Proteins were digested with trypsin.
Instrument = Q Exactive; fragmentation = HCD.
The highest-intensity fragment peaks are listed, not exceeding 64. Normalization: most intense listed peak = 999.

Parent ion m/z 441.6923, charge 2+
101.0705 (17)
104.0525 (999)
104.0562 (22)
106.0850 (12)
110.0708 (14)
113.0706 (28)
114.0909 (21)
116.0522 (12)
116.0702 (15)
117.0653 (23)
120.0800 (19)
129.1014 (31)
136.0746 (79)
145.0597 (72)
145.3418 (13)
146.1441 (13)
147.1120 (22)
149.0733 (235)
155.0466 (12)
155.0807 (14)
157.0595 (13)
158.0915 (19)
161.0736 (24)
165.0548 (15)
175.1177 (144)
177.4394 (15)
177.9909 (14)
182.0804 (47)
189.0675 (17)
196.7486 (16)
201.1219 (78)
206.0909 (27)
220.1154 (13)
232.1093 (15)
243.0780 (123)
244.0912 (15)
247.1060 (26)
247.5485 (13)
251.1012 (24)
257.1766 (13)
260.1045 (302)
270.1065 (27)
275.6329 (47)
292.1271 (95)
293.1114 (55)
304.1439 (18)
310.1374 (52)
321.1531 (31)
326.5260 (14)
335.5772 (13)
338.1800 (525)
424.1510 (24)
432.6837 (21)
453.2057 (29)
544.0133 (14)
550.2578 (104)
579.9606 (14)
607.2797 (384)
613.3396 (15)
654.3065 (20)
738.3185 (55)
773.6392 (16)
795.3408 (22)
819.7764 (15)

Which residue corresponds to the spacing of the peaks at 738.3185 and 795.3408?
Difference 57.0223, in line with glycine (G) (residue mass 57.0215).

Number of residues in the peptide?
The peptide has 8 residues.

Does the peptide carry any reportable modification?
No modification to report.

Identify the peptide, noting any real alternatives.
1. SGMGPDYR (confidence 99%)

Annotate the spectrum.
y1	175.1177
y2	338.1800
y3	453.2057
y4	550.2578
y4 2+	275.6329
y5	607.2797
y5 2+	304.1439
y6	738.3185
y7	795.3408
b2	145.0597
y1-NH3	158.0915
y2-NH3	321.1531
a2	117.0653
precursor-H2O 2+	432.6837
internal GP	155.0807
internal GM-CO	161.0736
internal GM	189.0675
internal GPD	270.1065
imm. M	104.0525
imm. Y	136.0746

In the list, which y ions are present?
y1, y2, y3, y4, y5, y6 and y7.